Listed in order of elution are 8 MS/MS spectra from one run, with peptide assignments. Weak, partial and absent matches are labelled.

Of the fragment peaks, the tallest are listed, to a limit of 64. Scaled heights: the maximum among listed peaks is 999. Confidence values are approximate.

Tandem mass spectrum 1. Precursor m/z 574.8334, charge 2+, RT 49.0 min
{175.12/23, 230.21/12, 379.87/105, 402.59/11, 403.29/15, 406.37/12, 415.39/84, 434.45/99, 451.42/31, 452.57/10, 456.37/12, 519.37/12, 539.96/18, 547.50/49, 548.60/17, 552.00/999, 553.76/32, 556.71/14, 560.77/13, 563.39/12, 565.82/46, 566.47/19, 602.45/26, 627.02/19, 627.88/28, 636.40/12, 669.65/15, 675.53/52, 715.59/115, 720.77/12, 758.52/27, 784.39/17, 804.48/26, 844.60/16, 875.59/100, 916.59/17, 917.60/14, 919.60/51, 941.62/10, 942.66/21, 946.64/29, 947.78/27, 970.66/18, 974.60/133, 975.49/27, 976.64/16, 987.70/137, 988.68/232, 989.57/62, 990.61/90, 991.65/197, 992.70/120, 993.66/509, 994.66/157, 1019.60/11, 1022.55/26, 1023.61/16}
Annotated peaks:
m/z 974.60: b6
m/z 715.59: y6
m/z 875.59: b5
m/z 434.45: b1
m/z 675.53: b3
m/z 547.50: b2
m/z 946.64: a6
m/z 975.49: b6 M+1
m/z 602.45: y5
m/z 804.48: b4
m/z 175.12: y1
m/z 548.60: b2 M+1
Best hit: [+304.2071]-ELQEAVR
How sure: likely

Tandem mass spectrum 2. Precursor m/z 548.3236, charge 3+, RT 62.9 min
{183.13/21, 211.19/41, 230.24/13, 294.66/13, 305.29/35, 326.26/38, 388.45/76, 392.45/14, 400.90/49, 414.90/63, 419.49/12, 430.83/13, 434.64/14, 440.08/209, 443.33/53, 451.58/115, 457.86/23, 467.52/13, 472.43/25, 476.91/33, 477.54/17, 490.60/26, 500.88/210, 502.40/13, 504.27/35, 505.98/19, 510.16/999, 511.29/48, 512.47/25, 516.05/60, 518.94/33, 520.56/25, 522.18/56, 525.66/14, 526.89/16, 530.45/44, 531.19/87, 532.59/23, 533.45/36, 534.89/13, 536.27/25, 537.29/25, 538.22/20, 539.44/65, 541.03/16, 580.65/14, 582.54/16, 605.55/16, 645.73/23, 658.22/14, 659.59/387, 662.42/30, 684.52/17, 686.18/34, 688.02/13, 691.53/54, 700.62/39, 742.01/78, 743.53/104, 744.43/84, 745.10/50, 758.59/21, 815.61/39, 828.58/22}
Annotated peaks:
m/z 510.16: b8^3
m/z 659.59: b6^2
m/z 440.08: b6^3
m/z 414.90: b4^2
m/z 691.53: b3
m/z 443.33: b5^2
m/z 211.19: y2-H2O
m/z 815.61: y5
m/z 326.26: y3
m/z 476.91: y6^2
m/z 828.58: b4
m/z 758.59: y4
Best hit: [+304.2071]-EAWHGK[+304.2071]PLP
How sure: possible

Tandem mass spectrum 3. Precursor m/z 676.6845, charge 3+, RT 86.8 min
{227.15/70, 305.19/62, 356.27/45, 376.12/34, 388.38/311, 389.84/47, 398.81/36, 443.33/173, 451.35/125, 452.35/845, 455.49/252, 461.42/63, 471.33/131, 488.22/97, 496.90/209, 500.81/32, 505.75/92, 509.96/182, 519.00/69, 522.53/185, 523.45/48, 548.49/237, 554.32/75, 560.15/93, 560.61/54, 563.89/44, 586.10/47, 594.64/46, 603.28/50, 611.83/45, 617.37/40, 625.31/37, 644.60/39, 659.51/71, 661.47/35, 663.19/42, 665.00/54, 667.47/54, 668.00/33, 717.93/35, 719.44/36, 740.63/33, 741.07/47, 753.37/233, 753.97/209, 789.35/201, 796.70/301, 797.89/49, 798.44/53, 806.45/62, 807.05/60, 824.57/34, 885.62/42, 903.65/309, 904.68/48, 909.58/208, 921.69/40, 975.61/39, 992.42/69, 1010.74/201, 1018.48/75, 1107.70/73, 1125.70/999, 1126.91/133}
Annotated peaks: nothing assigned
Best hit: no peptide assigned

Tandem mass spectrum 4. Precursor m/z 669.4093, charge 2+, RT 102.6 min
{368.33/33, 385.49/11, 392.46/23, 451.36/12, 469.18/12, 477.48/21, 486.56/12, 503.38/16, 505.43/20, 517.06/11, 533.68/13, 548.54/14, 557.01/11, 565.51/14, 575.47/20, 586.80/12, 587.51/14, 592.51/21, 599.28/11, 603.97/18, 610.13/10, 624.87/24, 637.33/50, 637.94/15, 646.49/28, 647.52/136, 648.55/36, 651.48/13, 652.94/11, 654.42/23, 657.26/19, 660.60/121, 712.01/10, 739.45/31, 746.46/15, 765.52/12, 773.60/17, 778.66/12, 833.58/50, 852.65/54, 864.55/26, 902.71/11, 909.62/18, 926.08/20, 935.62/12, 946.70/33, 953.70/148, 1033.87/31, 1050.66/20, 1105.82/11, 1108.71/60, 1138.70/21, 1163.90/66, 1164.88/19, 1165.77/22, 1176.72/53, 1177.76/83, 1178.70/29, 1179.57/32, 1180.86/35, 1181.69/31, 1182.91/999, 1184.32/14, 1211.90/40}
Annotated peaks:
m/z 953.70: b6
m/z 660.60: prec-H2O^2
m/z 1163.90: b8
m/z 852.65: b5
m/z 833.58: y7
m/z 368.33: y3-NH3
m/z 946.70: y8
m/z 739.45: b4
m/z 392.46: b1
m/z 592.51: b3
m/z 477.48: a2
m/z 505.43: b2
m/z 575.47: b3-NH3
m/z 1164.88: b8 M+1
Best hit: [+304.2071]-SLSFLTPLR
How sure: confident

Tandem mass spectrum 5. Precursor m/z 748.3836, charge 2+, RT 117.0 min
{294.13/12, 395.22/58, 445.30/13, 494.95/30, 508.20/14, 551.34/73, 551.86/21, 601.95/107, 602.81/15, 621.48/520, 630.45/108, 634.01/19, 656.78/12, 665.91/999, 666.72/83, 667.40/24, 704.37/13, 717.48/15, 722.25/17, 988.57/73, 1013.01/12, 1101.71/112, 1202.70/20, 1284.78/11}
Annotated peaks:
m/z 1101.71: b8
m/z 988.57: b7
m/z 395.22: y4
m/z 1202.70: b9
m/z 508.20: y5
m/z 704.37: y7-H2O
m/z 294.13: y3
Best hit: [+304.2071]-GADPEDVITGAF
How sure: probable

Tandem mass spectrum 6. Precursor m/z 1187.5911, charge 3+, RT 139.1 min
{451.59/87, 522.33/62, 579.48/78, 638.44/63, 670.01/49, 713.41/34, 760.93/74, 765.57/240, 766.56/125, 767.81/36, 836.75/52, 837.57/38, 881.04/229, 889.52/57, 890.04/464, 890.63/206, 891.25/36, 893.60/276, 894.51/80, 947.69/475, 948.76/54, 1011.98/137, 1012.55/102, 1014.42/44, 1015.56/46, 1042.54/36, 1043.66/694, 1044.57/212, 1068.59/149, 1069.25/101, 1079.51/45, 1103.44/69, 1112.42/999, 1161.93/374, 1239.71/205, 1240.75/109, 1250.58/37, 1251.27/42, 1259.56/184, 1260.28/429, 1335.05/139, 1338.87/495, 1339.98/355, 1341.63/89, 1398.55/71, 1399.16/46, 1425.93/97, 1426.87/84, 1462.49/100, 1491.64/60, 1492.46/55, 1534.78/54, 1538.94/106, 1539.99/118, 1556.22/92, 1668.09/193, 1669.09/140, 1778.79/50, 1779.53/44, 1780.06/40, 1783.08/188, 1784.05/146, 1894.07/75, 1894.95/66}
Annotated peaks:
m/z 1112.42: y16^2
m/z 1043.66: b6
m/z 1338.87: b9
m/z 947.69: y13^2
m/z 890.04: y12^2
m/z 1161.93: y17^2
m/z 1339.98: b9 M+1
m/z 893.60: y5
m/z 765.57: y3
m/z 881.04: y12-H2O^2
m/z 1044.57: b6 M+1
m/z 1239.71: b8
m/z 1668.09: b12
m/z 1783.08: b13
m/z 1259.56: y19^2
m/z 1068.59: y15^2
m/z 1784.05: b13 M+1
m/z 1669.09: b12 M+1
m/z 1335.05: b20^2
m/z 1011.98: y14^2
m/z 1539.99: b11 M+1
m/z 1240.75: b8 M+1
m/z 1538.94: b11
m/z 1462.49: y22^2
m/z 1425.93: b10
m/z 1556.22: b24^2
m/z 1341.63: y20^2
m/z 451.59: y1
m/z 1426.87: b10 M+1
m/z 894.51: y5 M+1
m/z 579.48: y2
m/z 1894.07: y13
m/z 1894.95: y13 M+1
m/z 638.44: b3
m/z 1534.78: y10
m/z 836.75: y4
m/z 670.01: b9^2
m/z 1015.56: a6
m/z 1014.42: b15^2
Best hit: [+304.2071]-SFVQNYPVVSIEDPFD[-18.0106]QDDWGAWQK[+304.2071]
How sure: unlikely
Competing matches: [+304.2071]-SFVQNYPVVSIEDPFDQD[-18.0106]DWGAWQK[+304.2071] - unlikely; [+304.2071]-SFVQNYPVVSIEDPFDQDD[-18.0106]WGAWQK[+304.2071] - unlikely

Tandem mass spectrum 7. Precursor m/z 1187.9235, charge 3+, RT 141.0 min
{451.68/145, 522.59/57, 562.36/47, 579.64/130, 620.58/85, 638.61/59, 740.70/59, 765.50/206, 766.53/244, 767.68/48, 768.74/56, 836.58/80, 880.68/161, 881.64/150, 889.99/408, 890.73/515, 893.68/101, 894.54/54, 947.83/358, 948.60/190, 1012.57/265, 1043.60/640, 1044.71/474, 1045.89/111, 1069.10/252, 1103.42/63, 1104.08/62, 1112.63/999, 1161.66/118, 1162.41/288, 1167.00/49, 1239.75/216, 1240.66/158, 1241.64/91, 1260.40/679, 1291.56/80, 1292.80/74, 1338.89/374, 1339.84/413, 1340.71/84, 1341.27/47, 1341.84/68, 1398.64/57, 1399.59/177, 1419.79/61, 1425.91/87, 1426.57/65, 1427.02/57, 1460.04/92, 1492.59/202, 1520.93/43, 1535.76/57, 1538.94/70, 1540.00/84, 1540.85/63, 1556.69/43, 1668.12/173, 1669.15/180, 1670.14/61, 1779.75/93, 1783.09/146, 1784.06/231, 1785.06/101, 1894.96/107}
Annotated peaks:
m/z 1112.63: y16^2
m/z 1260.40: y19^2
m/z 1043.60: b6
m/z 890.73: y12^2
m/z 1044.71: b6 M+1
m/z 1338.89: b9
m/z 947.83: y13^2
m/z 1162.41: y17^2
m/z 1012.57: y14^2
m/z 1069.10: y15^2
m/z 766.53: b4
m/z 1239.75: b8
m/z 765.50: y3
m/z 1492.59: b23^2
m/z 1669.15: b12 M+1
m/z 1399.59: b22^2
m/z 1668.12: b12
m/z 880.68: b5
m/z 1240.66: b8 M+1
m/z 1783.09: b13
m/z 451.68: y1
m/z 579.64: y2
m/z 1894.96: y13
m/z 893.68: y5
m/z 1779.75: y12
m/z 1425.91: b10
m/z 620.58: b3-H2O or b8^2
m/z 836.58: y4
m/z 1538.94: b11
m/z 638.61: b3
m/z 1535.76: y10
m/z 1398.64: y21^2
m/z 768.74: y10^2
m/z 894.54: y5 M+1
m/z 767.68: b4 M+1
m/z 562.36: y2-NH3
m/z 1520.93: b11-H2O
m/z 1556.69: b24^2
Best hit: [+304.2071]-SFVQNYPVVSIEDPFDQ[-17.0265]DDWGAWQK[+304.2071]
How sure: likely

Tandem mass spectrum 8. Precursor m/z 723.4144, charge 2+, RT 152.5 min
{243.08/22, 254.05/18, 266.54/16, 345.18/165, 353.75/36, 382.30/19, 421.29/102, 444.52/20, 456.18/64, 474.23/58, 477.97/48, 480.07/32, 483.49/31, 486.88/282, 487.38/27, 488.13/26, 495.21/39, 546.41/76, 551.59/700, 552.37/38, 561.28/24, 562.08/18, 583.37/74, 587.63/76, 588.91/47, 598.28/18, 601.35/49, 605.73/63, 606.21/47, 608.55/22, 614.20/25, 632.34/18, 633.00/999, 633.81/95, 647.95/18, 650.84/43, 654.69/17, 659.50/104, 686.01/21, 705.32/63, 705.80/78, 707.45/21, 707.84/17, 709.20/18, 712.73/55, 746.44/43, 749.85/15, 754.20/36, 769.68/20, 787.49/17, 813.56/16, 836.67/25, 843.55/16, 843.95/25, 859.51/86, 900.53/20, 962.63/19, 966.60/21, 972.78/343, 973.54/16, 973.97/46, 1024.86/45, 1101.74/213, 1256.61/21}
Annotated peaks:
m/z 972.78: b7
m/z 1101.74: b8
m/z 345.18: y2
m/z 659.50: b4
m/z 859.51: b6
m/z 546.41: b3
m/z 456.18: y3-H2O
m/z 474.23: y3
m/z 746.44: b5
m/z 900.53: y7
Best hit: [+304.2071]-GALLSLIEYY
How sure: confident

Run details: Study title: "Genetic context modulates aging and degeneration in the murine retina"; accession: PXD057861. The sample originates from Mus musculus. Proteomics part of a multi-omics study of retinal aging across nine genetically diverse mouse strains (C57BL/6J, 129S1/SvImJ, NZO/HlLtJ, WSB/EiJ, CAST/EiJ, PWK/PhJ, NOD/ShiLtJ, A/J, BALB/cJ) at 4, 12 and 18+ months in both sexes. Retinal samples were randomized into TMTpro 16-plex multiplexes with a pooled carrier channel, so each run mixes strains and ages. Recorded for this sample: material: retina; mixed conditions: nine mouse strains at 4, 12 and 18 months, both sexes, plus pooled carrier channel. Proteins were subjected to digestion with trypsin. These are CID spectra acquired on Orbitrap Eclipse. The fragment scans are low resolution (about ±0.5 m/z).